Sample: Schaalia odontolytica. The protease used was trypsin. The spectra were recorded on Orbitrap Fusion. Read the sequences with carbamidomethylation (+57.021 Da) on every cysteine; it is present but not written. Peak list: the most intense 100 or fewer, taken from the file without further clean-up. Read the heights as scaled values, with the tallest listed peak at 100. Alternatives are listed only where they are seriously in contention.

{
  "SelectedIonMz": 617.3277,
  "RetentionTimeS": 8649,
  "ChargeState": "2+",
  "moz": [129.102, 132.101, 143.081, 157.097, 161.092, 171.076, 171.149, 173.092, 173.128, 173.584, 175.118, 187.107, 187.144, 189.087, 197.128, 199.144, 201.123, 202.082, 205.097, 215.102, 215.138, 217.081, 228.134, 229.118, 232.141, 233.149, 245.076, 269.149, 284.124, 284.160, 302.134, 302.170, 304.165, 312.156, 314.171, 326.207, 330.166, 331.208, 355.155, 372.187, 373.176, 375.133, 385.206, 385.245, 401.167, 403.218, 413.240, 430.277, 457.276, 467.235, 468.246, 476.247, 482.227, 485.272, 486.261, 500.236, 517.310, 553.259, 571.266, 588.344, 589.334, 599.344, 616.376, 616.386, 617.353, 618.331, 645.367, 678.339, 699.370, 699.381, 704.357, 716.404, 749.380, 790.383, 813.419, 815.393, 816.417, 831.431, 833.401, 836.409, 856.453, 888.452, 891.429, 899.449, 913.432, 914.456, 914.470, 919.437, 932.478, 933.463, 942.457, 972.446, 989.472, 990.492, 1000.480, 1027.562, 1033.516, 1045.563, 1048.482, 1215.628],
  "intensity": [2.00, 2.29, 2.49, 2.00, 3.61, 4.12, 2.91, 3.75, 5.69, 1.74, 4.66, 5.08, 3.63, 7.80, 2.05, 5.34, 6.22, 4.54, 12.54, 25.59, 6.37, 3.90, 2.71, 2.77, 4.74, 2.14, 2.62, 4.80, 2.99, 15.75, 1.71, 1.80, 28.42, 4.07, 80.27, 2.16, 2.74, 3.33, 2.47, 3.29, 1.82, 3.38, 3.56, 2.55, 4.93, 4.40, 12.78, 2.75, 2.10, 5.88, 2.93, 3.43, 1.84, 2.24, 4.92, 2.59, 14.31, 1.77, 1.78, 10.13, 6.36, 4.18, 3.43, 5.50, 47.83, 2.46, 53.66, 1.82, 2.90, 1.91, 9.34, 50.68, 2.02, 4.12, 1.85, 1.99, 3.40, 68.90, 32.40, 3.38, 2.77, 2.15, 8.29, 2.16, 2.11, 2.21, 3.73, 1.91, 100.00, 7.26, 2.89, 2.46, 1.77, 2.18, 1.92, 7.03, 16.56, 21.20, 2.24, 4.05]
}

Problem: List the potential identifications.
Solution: STLTDAGASVVGR
Confidence: 99%

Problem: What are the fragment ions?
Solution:
mz,ion
932.478,y10
831.431,y9
645.367,y7
716.404,y8
1045.563,y11
284.160,b3-H2O
517.310,y5
588.344,y6
189.087,b2
1027.562,y11-H2O
215.138,int TL
199.144,int VV
187.107,int SV
232.141,y2
175.118,y1
403.218,b4
171.076,b2-H2O
312.156,int LTD-H2O
217.081,int TD
914.470,y10-H2O
187.144,int TL-CO
161.092,a2
385.206,b4-H2O
331.208,y3
171.149,int VV-CO
430.277,y4
330.166,int LTD
500.236,b5-H2O
197.128,int TL-H2O
157.097,int VG
129.102,int VG-CO
699.381,y8-NH3
813.419,y9-H2O
302.170,b3
571.266,b6-H2O

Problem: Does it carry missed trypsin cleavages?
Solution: None present.

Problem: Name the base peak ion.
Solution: The signal at m/z 932.478 is annotated y10: the last 10 residues (TDAGASVVGR), charge 1+.

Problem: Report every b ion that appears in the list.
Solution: b2, b3 and b4.

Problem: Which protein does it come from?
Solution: Copper transporter (FOC40_06520, A0A857AAN6), residues 96 to 108; the same sequence is also encoded elsewhere (other genes: 2).